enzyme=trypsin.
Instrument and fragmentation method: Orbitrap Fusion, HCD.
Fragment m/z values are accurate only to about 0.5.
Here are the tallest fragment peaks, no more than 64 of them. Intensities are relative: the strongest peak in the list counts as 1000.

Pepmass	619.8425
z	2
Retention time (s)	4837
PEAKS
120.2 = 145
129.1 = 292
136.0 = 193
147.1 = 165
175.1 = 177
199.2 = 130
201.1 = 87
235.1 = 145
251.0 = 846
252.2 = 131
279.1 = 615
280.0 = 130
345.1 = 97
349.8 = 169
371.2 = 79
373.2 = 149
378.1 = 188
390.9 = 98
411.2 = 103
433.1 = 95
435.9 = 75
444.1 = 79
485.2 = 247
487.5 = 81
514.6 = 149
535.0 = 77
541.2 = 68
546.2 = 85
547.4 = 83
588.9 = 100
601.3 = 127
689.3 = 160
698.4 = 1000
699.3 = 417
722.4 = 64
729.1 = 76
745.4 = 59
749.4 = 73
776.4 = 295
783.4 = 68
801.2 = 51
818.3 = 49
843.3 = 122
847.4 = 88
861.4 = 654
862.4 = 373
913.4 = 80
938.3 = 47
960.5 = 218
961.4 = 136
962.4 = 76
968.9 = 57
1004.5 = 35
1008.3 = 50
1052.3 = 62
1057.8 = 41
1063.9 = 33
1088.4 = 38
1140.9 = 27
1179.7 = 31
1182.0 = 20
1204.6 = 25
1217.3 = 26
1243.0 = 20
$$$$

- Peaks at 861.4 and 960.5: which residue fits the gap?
  The spacing comes out at 99.1. That corresponds to valine (V), residue mass 99.1.

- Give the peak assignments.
  136.0: Y immonium, 175.1: y1, 251.0: a2, 279.1: b2, 349.8: y6(2+), 378.1: b3, 541.2: b4, 601.3: y5, 698.4: y6, 699.3: y6 13C, 861.4: y7, 862.4: y7 13C, 960.5: y8, 961.4: y8 13C

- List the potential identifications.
  DYVYPSLLIR
Certainty: 0.99

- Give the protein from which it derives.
  Kinesin-like protein KIF11-A (kif11.L, Q8AVK8), residues 942 to 951 (not unique: other genes encoding it, 2).

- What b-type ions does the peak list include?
  b2, b3 and b4.